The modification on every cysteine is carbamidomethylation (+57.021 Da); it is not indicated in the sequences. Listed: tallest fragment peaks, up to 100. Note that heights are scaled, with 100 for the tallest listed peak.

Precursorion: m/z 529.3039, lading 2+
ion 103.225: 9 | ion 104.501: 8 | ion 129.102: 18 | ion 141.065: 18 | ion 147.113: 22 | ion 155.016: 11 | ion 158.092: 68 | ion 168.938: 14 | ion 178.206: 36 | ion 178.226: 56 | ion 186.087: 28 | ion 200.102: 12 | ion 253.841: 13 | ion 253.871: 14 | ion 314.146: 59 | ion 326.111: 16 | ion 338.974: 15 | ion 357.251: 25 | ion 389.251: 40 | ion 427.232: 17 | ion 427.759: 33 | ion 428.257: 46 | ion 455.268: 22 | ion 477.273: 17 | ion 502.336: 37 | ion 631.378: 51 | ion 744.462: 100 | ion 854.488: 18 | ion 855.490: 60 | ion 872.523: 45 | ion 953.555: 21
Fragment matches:
147.113 y1 +K
389.251 y2 +K(gg)
502.336 y3 +L
631.378 y4 +E
744.462 y5 +L
872.523 y6 +Q
186.087 b2 +NA
314.146 b3 +Q
427.232 b4 +L
129.102 y1-H2O
855.490 y6-NH3
427.759 y6-H2O^2+
158.092 a2
200.102 int. AQ
Call: NAQLELK(gg)K
Certainty: confident
Other candidates: none
Formula: C45H80N14O15
Error: +0.5 ppm
Matched intensity: 62%
Bond coverage: 6 of 7
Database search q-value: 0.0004
Protein's organism: Homo sapiens
Measured neutral mass: 1056.593 Da
Stretches of unproven order: N1-A2

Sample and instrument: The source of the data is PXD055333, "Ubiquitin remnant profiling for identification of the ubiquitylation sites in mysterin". Taxon: Homo sapiens. Sample conditions: strain: HEK293T; material: cells; genotype: mysterin ATPase mutant (K2426A/K2775A) overexpression; extract: K-ε-GG ubiquitin remnant peptide enrichment. Proteolytic enzyme: trypsin. Setup: Orbitrap Fusion Lumos, HCD.